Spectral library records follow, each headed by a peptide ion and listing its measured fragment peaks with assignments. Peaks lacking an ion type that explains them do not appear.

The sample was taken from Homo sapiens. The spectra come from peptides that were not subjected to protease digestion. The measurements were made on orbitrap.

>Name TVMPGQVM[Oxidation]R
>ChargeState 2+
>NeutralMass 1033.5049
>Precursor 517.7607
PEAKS
72.081,3.1 (imm V)
74.061,5.4 (a1)
84.045,2.3 (imm Q-NH3)
101.071,2.8 (imm Q)
104.054,15.3 (imm M)
112.087,1.8 (imm R-NH3)
173.129,45.8 (a2)
175.120,8.2 (y1)
201.124,52.3 (b2)
332.164,1.2 (b3)
421.222,2.5 (y3)
542.305,3.6 (y5-CH4SO)
549.283,1.7 (y4)
606.302,8.9 (y5)
639.356,47.7 (y6-CH4SO)
703.357,100.0 (y6)
770.397,17.6 (y7-CH4SO)
834.398,27.0 (y7)
$$$$
How sure: very high, 99%

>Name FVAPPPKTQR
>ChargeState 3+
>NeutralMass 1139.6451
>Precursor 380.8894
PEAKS
84.044,1.6 (imm Q-NH3)
84.081,1.7 (imm K-NH3)
120.081,50.4 (imm F)
141.102,14.6 (int. AP-CO)
143.118,1.3 (int. VA-CO)
169.098,10.5 (int. AP)
171.113,1.4 (int. VA)
175.120,4.0 (y1)
195.113,2.3 (int. PP)
219.150,28.9 (a2)
247.145,6.9 (b2)
266.151,1.3 (int. APP)
275.166,1.5 (y7+++)
318.183,1.2 (b3)
404.226,2.9 (y3)
532.325,1.9 (y4)
629.374,32.3 (y5)
709.402,1.6 (y6-NH3)
726.429,100.0 (y6)
823.479,51.2 (y7)
894.517,9.6 (y8)
$$$$
How sure: very high, 99%

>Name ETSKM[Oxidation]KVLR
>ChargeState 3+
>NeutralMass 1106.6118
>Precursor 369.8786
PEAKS
84.044,50.2 (imm E-H2O)
84.081,60.7 (imm K-NH3)
86.097,79.0 (imm L/I)
102.055,40.7 (a1)
112.087,13.4 (imm R-NH3)
175.119,75.7 (y1)
194.139,12.1 (y3++)
213.087,8.6 (b2-H2O)
249.673,10.7 (y4-NH3++)
288.204,100.0 (y2)
387.272,87.8 (y3)
395.749,15.1 (y6++)
428.211,8.5 (b4-H2O)
457.793,23.8 (y8-CH4SO++)
489.791,16.8 (y8++)
515.368,32.1 (y4)
598.405,29.4 (y5-CH4SO)
662.396,20.8 (y5)
813.530,61.5 (y7-CH4SO)
877.528,59.0 (y7)
$$$$
How sure: very high, 99%

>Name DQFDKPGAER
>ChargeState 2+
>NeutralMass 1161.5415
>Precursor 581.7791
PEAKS
84.044,1.2 (imm E-H2O)
84.082,4.1 (imm K-NH3)
88.040,4.3 (a1)
112.087,2.5 (imm R-NH3)
120.081,4.4 (imm F)
129.066,2.0 (int. GA)
155.081,3.4 (int. PG)
158.092,2.0 (y1-NH3)
173.090,3.6 (int. AE-CO)
175.119,21.1 (y1)
201.085,2.6 (int. AE)
216.098,5.0 (a2)
226.082,7.0 (b2-H2O)
226.119,13.5 (int. PGA)
227.067,10.2 (b2-NH3)
244.093,52.7 (b2)
244.127,7.4 (int. DK)
355.160,1.1 (int. PGAE)
374.132,3.2 (b3-NH3)
386.697,1.1 (y7++)
391.154,2.8 (b3)
432.219,5.3 (y4)
451.224,1.6 (y8-H2O++)
489.159,2.3 (b4-NH3)
506.184,3.0 (b4)
512.238,3.8 (y5-NH3)
529.273,100.0 (y5)
573.269,2.7 (parent-NH3++)
640.334,1.1 (y6-NH3)
657.369,43.6 (y6)
772.400,30.0 (y7)
919.459,60.8 (y8)
1029.500,26.0 (y9-H2O)
1047.518,13.6 (y9)
$$$$
How sure: very high, 99%

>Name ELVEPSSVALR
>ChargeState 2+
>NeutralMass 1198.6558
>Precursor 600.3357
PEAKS
86.097,7.9 (imm L/I)
102.055,2.5 (a1)
157.097,1.3 (int. PS-CO)
175.120,3.4 (y1)
185.093,1.0 (int. PS)
201.124,2.7 (int. VE-CO)
215.140,17.8 (a2)
225.124,3.5 (b2-H2O)
229.119,6.9 (int. VE)
243.134,21.0 (b2)
324.192,7.5 (b3-H2O)
342.203,5.7 (b3)
359.241,3.1 (y3)
458.312,1.9 (y4)
471.244,1.3 (b4)
545.340,3.1 (y5)
632.371,4.8 (y6)
711.411,2.1 (y7-H2O)
729.426,100.0 (y7)
840.456,5.5 (y8-H2O)
858.469,25.7 (y8)
957.544,18.1 (y9)
$$$$
How sure: very high, 99%

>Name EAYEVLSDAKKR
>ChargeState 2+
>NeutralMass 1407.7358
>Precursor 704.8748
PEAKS
102.056,4.8 (a1)
136.076,35.9 (imm Y)
173.093,7.4 (a2)
175.119,14.6 (y1)
183.076,4.3 (b2-H2O)
201.087,15.2 (b2)
201.123,1.3 (int. LS)
207.113,1.2 (int. AY-CO)
229.120,2.4 (int. EV)
235.108,1.8 (int. AY)
265.120,4.0 (int. YE-CO)
293.113,25.3 (int. YE)
303.213,3.9 (y2)
346.139,11.6 (b3-H2O)
364.150,14.3 (b3)
392.184,6.7 (int. YEV)
409.250,3.3 (y7++)
431.309,2.8 (y3)
458.782,8.7 (y8++)
463.218,2.2 (int. AYEV)
465.198,3.1 (a4)
475.181,14.5 (b4-H2O)
493.193,17.6 (b4)
502.345,22.7 (y4)
514.298,2.6 (y9-H2O++)
564.268,3.8 (a5)
574.249,5.5 (b5-H2O)
592.260,9.1 (b5)
617.372,13.7 (y5)
687.378,5.5 (y6-NH3)
799.480,3.1 (y7-H2O)
817.490,100.0 (y7)
899.534,1.6 (y8-NH3)
916.556,61.9 (y8)
1027.584,5.9 (y9-H2O)
1045.599,51.7 (y9)
1208.660,59.8 (y10)
1234.629,2.7 (b11)
1279.705,12.6 (y11)
$$$$
How sure: very high, 99%